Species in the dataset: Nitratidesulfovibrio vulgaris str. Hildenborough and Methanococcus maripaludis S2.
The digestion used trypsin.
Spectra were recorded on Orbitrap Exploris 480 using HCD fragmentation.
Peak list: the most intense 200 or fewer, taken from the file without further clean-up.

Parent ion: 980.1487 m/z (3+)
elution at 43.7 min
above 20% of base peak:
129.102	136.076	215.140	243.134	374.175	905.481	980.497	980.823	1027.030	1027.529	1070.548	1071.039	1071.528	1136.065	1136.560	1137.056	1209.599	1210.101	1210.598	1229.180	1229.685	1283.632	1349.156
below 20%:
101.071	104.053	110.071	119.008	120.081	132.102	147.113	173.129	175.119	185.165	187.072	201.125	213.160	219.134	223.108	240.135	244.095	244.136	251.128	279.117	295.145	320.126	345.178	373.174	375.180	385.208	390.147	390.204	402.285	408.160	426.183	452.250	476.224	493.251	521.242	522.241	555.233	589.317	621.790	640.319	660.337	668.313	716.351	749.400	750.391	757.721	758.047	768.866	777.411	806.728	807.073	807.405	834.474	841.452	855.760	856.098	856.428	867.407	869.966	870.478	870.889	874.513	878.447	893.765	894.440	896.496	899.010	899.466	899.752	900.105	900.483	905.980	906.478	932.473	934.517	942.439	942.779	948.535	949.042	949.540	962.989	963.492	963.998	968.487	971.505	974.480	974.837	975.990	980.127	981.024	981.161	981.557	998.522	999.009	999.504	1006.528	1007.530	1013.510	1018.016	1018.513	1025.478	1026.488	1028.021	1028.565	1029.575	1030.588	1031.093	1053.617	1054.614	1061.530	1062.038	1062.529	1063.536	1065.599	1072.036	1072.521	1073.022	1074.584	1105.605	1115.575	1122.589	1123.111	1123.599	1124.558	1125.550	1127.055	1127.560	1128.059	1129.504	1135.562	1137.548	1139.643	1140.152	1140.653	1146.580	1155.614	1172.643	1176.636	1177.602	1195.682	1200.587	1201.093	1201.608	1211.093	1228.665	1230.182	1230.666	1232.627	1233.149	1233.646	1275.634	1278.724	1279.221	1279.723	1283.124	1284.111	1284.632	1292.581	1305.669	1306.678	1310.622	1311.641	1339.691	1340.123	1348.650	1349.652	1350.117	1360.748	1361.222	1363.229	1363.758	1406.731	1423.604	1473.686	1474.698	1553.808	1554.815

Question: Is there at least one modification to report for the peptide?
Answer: Nope.

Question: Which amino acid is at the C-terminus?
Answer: K, that is, lysine.

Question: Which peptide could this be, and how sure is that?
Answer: LEMFFMSGADAGKFTEAVKEMTDRVK (high, 99%)

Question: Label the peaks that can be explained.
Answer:
104.05: imm(M)
120.08: imm(F)
129.10: y1-H2O+
147.11: y1+
187.07: AD internal
215.14: a2+
243.13: b2+
244.10: GAD internal
244.14: b2+ M+1
279.12: MF internal
295.15: FF internal
374.18: b3+
375.18: b3+ M+1
390.15: EMF-H2O internal
402.29: y3+
408.16: EMF internal
426.18: MFF internal
493.25: a4+
521.24: b4+
640.32: a5+
668.31: b5+
749.40: y6+
777.41: y13++
841.45: y14++
855.76: y23+++
856.10: y23+++ M+1
856.43: y23+++ M+2
869.97: y15++
878.45: y7+
905.48: y16++
905.98: y16++ M+1
906.48: y16++ M+2
962.99: y17++
963.49: y17++ M+1
964.00: y17++ M+2
974.48: prec-NH3+++
998.52: y18++
1006.53: y8+
1007.53: y8+ M+1
1018.02: y19-H2O++
1018.51: y19-NH3++
1027.03: y19++
1027.53: y19++ M+1
1061.53: y20-H2O++
1062.04: y20-H2O++ M+1
1070.55: y20++
1105.61: y9+
1127.06: y21-H2O++
1127.56: y21-H2O++ M+1
1128.06: y21-H2O++ M+2
1136.07: y21++
1136.56: y21++ M+1
1137.06: y21++ M+2
1137.55: y21++ M+3
1176.64: y10+
1200.59: y22-H2O++
1201.09: y22-H2O++ M+1
1209.60: y22++
1210.10: y22++ M+1
1210.60: y22++ M+2
1211.09: y22++ M+3
1283.12: y23++
1283.63: y23++ M+1
1305.67: y11+
1306.68: y11+ M+1
1340.12: y24-NH3++
1348.65: y24++
1349.16: y24++ M+1
1349.65: y24++ M+2
1406.73: y12+
1553.81: y13+
1554.82: y13+ M+1